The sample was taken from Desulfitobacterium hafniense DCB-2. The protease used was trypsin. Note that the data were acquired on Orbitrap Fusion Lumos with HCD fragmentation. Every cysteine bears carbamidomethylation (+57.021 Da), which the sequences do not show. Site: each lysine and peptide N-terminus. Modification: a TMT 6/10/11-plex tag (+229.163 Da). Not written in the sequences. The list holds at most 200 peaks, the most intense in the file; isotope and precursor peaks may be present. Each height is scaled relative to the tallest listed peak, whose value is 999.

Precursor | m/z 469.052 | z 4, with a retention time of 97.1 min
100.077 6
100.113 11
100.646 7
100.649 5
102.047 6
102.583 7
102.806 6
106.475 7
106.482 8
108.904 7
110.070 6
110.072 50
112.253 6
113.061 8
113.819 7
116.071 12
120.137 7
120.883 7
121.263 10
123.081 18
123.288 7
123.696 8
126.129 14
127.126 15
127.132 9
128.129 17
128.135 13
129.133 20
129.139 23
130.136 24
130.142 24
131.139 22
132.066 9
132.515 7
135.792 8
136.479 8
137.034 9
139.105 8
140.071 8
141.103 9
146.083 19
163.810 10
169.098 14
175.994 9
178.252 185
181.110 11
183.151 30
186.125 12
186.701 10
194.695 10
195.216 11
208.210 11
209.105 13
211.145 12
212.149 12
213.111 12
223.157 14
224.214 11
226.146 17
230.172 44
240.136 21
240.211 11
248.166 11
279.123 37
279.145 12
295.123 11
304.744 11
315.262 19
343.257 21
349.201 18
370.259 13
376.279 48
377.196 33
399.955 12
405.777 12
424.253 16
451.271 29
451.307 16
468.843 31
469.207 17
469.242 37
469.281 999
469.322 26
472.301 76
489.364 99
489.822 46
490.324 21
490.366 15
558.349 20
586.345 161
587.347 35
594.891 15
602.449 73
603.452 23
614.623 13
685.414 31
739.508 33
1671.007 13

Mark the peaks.
y1 +K at 376.279, y2 +I at 489.364, y3 +I at 602.449, y4 +H at 739.508, y4^2 at 370.259, y5^2 +A at 405.777, y7^2 +PA at 489.822, y9^2 +PL at 594.891, b1 +L at 343.257, b2 +E at 472.301, b3 +N at 586.345, b4 +V at 685.414, a1 at 315.262, a3 at 558.349, internal PA-CO at 141.103, internal PA at 169.098, internal AH-CO at 181.110, internal PL-CO at 183.151, internal AH at 209.105, internal PL at 211.145, internal PAA at 240.136, internal PAAH at 377.196, Imm-H at 110.072, tag ion at 230.172, reporter at 126.129, reporter at 127.126, reporter at 127.132, reporter at 128.129, reporter at 128.135, reporter at 129.133, reporter at 129.139, reporter at 130.136, reporter at 130.142, reporter at 131.139, y7^2+i at 490.324, y2+i at 490.366, b3+i at 587.347, y3+i at 603.452

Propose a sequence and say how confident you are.
LENVPLPAAHIIK (99%)

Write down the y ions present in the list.
y1, y2, y3, y4, y5, y7 and y9.

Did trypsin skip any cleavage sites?
Count: 0.

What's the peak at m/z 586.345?
m/z 586.345 is due to b3, that is, the first 3 residues (LEN), charge 1+.

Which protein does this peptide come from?
Dihydropteroate synthase (Dhaf_0151, B8FZD6), residues 45 to 57.